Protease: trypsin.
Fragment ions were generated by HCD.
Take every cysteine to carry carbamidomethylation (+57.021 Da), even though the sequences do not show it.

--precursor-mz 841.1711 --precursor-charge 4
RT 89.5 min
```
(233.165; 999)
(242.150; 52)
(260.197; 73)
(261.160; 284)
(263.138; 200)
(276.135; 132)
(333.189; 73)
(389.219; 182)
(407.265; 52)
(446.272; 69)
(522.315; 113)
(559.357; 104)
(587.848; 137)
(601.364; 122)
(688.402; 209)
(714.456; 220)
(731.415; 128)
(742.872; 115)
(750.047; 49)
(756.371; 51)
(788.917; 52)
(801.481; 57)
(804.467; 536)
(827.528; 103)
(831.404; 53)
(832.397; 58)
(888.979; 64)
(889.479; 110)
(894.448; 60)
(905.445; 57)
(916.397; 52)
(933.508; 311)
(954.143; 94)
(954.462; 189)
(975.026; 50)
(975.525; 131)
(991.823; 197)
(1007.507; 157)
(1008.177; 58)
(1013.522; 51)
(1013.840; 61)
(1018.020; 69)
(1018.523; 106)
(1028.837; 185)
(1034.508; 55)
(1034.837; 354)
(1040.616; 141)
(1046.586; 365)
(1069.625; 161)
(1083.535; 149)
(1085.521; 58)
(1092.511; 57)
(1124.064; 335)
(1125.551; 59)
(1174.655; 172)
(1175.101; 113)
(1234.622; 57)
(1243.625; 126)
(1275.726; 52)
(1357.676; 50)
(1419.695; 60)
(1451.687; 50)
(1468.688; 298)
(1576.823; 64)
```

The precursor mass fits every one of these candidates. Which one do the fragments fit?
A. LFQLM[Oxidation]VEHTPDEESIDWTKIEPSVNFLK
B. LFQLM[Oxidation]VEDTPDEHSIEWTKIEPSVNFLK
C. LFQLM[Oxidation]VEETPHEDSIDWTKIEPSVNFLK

A, which is LFQLM[Oxidation]VEHTPDEESIDWTKIEPSVNFLK. How many b and y ions does each candidate match? 20 for A, 15 for B and 18 for C.

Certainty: 0.99
Interpreted peaks: y2 = 260.20, y3 = 407.27, y7 = 804.47, y8 = 933.51, y9 = 1046.59, y10++ = 587.85, y11 = 1275.73, y12++ = 731.42, y13 = 1576.82, y13++ = 788.92, y15++ = 888.98, y17++ = 1018.02, y19++ = 1124.06, y24+++ = 954.14, y25+++ = 991.82, y26+++ = 1034.51, y27+++ = 1083.54, b2 = 261.16, b3 = 389.22, b26+++ = 1034.84, y21-NH3++ = 1234.62, a2 = 233.17, int QL = 242.15, int FQ = 276.14, y15++ iso1 = 889.48, y17++ iso1 = 1018.52